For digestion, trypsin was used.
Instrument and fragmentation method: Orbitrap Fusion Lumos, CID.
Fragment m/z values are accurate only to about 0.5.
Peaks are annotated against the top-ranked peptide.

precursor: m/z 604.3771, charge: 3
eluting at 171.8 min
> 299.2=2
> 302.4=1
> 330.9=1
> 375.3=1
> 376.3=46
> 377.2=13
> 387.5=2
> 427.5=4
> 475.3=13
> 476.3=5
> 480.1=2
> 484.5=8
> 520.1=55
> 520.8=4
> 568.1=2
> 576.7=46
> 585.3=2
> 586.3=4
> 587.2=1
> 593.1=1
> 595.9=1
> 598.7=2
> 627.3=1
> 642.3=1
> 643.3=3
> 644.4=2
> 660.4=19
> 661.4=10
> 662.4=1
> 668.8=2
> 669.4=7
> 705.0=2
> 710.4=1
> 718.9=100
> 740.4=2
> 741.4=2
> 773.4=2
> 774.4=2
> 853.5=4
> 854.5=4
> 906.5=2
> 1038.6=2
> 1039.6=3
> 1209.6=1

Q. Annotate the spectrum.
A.
m/z 376.3: y1
m/z 475.3: y2
m/z 660.4: y4
m/z 627.3: b4
m/z 740.4: b5
m/z 853.5: b6
m/z 427.5: b6^2
m/z 484.5: b7^2
m/z 1038.6: b8
m/z 520.1: b8^2
m/z 576.7: b9^2
m/z 718.9: b12^2
m/z 585.3: y3-H2O
m/z 586.3: y3-NH3
m/z 643.3: y4-NH3
m/z 377.2: y1 isotope
m/z 476.3: y2 isotope
m/z 587.2: y3-NH3 isotope
m/z 644.4: y4-NH3 isotope
m/z 661.4: y4 isotope

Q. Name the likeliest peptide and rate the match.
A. [+229.1629]-PSNVLINALGQVK[+229.1629]
Probability correct: 99%